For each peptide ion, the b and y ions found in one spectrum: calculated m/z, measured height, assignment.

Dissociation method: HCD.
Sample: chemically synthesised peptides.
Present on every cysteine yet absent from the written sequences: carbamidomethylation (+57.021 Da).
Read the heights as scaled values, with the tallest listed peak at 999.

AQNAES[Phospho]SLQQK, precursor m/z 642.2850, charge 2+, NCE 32
147.113 170 y1
200.103 999 b2
275.171 240 y2
314.146 330 b3
385.183 90 b4
403.230 210 y3
514.226 20 b5
516.314 90 y4
603.346 200 y5
770.344 220 y6
899.387 90 y7
970.424 290 y8
1084.467 430 y9

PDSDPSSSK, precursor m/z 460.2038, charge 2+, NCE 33
147.113 120 y1
213.087 260 b2
234.145 130 y2
300.119 80 b3
321.177 170 y3
408.209 110 y4
415.146 260 b4
505.262 999 y5
599.231 10 b6
620.289 40 y6
707.321 190 y7
822.348 380 y8

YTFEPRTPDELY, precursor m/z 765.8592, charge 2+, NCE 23
182.081 330 y1
265.118 440 b2
295.165 300 y2
412.187 80 b3
424.208 20 y3
495.748 60 y8²⁺
541.229 420 b4
554.259 30 b9²⁺
618.780 549 b10²⁺
633.804 210 y10²⁺
636.288 100 y5
675.322 689 b11²⁺
684.328 50 y11²⁺
737.335 30 y6
794.383 40 b6
893.436 30 y7
895.431 100 b7
990.489 999 y8
1107.510 50 b9
1119.532 200 y9
1236.553 470 b10
1266.600 360 y10
1349.637 210 b11
1367.648 60 y11

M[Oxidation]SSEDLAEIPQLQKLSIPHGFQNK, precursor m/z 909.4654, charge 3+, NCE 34
147.113 40 y1
235.075 519 b2
261.156 100 y2
322.107 60 b3
389.214 60 y3
451.149 50 b4
536.283 70 y4
566.176 130 b5
593.304 280 y5
634.859 20 y11²⁺
679.260 40 b6
730.363 90 y6
819.460 20 y14²⁺
827.416 999 y7
867.986 270 y15²⁺
879.340 40 b8
924.528 60 y16²⁺
940.500 60 y8
1024.568 40 y18²⁺
1027.532 210 y9
1140.616 170 y10
1268.711 80 y11
1396.770 50 y12
1509.854 30 y13
1734.965 110 y15

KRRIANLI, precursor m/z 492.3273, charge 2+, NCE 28
132.102 174 y1
245.186 261 y2
277.698 87 b4²⁺
285.203 130 b2
313.216 130 b5²⁺
370.238 608 b6²⁺
426.780 999 b7²⁺
428.280 695 y7²⁺
441.304 304 b3
543.350 87 y5
699.451 304 y6

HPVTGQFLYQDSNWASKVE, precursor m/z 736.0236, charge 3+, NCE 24
148.060 689 y1
235.119 120 b2
247.129 440 y2
310.661 40 b6²⁺
334.187 40 b3
360.190 40 y6²⁺
375.224 270 y3
384.195 300 b7²⁺
417.211 30 y7²⁺
435.235 30 b4
440.737 689 b8²⁺
460.727 20 y8²⁺
462.256 370 y4
522.269 390 b9²⁺
533.293 380 y5
582.270 90 y10²⁺
586.298 100 b10²⁺
620.315 340 b6
643.812 130 b11²⁺
663.802 130 y11²⁺
687.328 100 b12²⁺
719.372 220 y6
744.349 80 b13²⁺
767.383 769 b7
833.415 100 y7
837.389 430 b14²⁺
872.908 280 b15²⁺
880.468 999 b8
916.424 230 b16²⁺
920.447 130 y8
980.471 170 b17²⁺
1030.005 420 b18²⁺
1035.474 270 y9
1043.531 300 b9
1163.533 170 y10
1171.589 70 b10
1286.616 30 b11
1326.596 150 y11
1373.648 20 b12
1487.691 80 b13
1673.771 20 b14
1744.808 40 b15

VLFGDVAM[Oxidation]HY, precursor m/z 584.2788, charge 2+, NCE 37
182.081 200 y1
213.160 539 b2
319.140 999 y2
360.228 10 b3
466.175 260 y3
537.213 240 y4
636.281 170 y5
751.308 100 y6
808.329 350 y7
955.398 260 y8
1068.482 20 y9

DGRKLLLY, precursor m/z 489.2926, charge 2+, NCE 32
182.081 460 y1
285.672 60 b5²⁺
295.165 380 y2
329.157 50 b3
342.214 360 b6²⁺
398.756 470 b7²⁺
431.779 260 y7²⁺
457.252 130 b4
570.336 420 b5
683.420 999 b6
796.504 300 b7

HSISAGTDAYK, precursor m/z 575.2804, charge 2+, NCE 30
147.113 340 y1
225.098 999 b2
310.176 290 y2
338.182 190 b3
381.213 330 y3
385.177 30 b8²⁺
420.696 10 b9²⁺
425.214 60 b4
496.240 130 y4
553.273 40 b6
597.288 40 y5
654.321 190 b7
725.346 160 y7
769.348 290 b8
812.378 669 y8
840.385 320 b9
925.463 809 y9
1003.448 160 b10
1012.495 919 y10

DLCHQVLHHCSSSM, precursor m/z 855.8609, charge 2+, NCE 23
389.149 100 b3
526.208 250 b4
570.772 130 b9²⁺
571.185 430 y5
650.787 569 b10²⁺
654.266 440 b5
661.790 559 y11²⁺
694.303 669 b11²⁺
708.244 999 y6
737.819 649 b12²⁺
741.805 809 y12²⁺
753.335 619 b6
781.335 869 b13²⁺
798.347 979 y13²⁺
845.303 829 y7
866.419 759 b7
958.387 529 y8
1003.478 579 b8
1057.455 370 y9
1140.537 340 b9
1185.514 300 y10

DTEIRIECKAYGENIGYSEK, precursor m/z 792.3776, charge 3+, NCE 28
147.113 222 y1
217.082 111 b2
346.124 111 b3
363.187 333 y3
583.272 444 y5
608.803 999 b10²⁺
690.335 333 b11²⁺
696.356 111 y6
728.394 222 b6
759.848 222 y13²⁺
783.367 222 b13²⁺
810.399 222 y7
840.388 222 b14²⁺
857.436 555 b7
939.442 111 y8
996.463 777 y9
1017.467 333 b8
1115.010 111 b19²⁺
1145.562 222 b9
1159.527 555 y10
1230.564 222 y11